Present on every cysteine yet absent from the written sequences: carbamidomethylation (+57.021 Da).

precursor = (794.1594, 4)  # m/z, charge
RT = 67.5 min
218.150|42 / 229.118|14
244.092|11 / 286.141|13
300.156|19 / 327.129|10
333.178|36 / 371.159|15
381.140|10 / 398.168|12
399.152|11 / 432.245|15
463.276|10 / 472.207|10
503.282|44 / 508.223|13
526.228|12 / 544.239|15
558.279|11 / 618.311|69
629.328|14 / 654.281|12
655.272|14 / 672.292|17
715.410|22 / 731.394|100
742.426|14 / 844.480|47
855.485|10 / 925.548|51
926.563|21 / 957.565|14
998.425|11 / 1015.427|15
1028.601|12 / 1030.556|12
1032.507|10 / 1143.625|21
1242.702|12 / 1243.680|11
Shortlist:
  QDATQQSQQVETMITNKVDALILDAVDAK 99%
Mods: none; Error: +5.1 ppm; Intensity explained: 70%; Cleavages seen: 15 of 28; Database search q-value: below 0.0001; Observed mass: 3172.608 Da
Fragment matches: 218.15 (y2), 333.18 (y3), 432.25 (y4), 503.28 (y5), 618.31 (y6), 731.39 (y7), 844.48 (y8), 957.57 (y9), 1028.60 (y10), 1143.63 (y11), 1242.70 (y12), 1030.56 (y19²⁺), 244.09 (b2), 544.24 (b5), 672.29 (b6), 398.17 (b4-H2O), 399.15 (b4-NH3), 526.23 (b5-H2O), 654.28 (b6-H2O), 655.27 (b6-NH3), 998.43 (b9-NH3), 229.12 (int(VE)), 286.14 (int(VDA)), 300.16 (int(DAL))

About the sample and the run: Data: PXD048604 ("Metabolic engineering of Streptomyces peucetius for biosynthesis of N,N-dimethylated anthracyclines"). The sample was prepared from Streptomyces peucetius subsp. caesius. Protease: trypsin. Acquisition: HCD on Q Exactive HF.